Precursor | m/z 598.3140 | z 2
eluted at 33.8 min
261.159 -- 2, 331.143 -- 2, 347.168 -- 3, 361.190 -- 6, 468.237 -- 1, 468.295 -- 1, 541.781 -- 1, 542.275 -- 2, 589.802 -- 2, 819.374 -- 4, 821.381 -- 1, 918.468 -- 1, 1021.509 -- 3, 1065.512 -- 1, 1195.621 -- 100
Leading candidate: LFVDAFRGDR
Probability: 99%
Alternative assignments: n/a
Modifications: none; Precursor error: -0.9 ppm; Share of listed intensity explained: 94%; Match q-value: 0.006; From protein: Glucose-6-phosphate 1-dehydrogenase (zwf, A0A0H3C940); Position in protein: 422-431; Neutral mass: 1194.613 Da
Fragment ions:
m/z 347.168: y3
m/z 361.190: y6^2
m/z 468.237: y8^2
m/z 261.159: b2
m/z 1021.509: b9
m/z 819.374: y7-NH3
m/z 1065.512: y9-NH3
m/z 589.802: precursor-NH3^2
m/z 1195.621: precursor

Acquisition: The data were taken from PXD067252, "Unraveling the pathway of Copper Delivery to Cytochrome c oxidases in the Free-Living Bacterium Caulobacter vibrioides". organism=Caulobacter vibrioides NA1000. Sample details: strain: NA1000; material: whole cells. The proteins were cleaved with trypsin. Instrument for these spectra: timsTOF Pro.